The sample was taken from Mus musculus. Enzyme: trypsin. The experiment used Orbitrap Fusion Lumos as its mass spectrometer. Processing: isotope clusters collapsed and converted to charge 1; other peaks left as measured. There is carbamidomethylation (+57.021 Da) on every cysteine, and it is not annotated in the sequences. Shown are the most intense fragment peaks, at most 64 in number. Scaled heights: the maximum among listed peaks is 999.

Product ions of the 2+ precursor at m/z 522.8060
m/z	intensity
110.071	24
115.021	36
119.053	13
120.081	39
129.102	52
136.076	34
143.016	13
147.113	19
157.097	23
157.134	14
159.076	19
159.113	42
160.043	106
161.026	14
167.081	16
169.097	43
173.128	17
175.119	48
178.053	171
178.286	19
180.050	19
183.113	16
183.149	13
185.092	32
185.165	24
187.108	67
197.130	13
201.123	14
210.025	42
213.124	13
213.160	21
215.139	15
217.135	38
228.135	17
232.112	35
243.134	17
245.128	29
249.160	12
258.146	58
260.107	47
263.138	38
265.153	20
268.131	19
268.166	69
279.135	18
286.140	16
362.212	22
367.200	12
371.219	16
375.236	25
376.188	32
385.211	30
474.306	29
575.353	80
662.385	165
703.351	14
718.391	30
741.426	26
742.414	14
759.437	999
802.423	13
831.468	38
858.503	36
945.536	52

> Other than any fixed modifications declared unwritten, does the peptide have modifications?
Negative.

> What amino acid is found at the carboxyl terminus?
The residue is arginine (R).

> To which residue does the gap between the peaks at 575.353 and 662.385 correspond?
A gap of 87.032 fits serine (S), residue mass 87.032.

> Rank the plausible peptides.
VSVPSTVISR
How sure: confident
Other possibilities: -

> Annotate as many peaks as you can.
  175.119 y1
  375.236 y3
  474.306 y4
  575.353 y5
  662.385 y6
  759.437 y7
  858.503 y8
  945.536 y9
  187.108 b2
  245.128 y2-NH3
  741.426 y7-H2O
  742.414 y7-NH3
  371.219 y7-H2O++
  169.097 b2-H2O
  268.166 b3-H2O
  159.113 a2
  157.097 internal PS-CO
  167.081 internal PS-H2O
  173.128 internal TV-CO
  183.113 internal TV-H2O
  185.092 internal PS
  185.165 internal VI-CO
  197.130 internal VP
  201.123 internal TV
  213.160 internal VI
  268.131 internal PST-H2O
  286.140 internal PST
  385.211 internal VPST

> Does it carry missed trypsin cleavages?
The peptide contains none.

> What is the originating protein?
Ankyrin repeat domain-containing protein 17 (Ankrd17, Q99NH0), residues 1726 to 1735.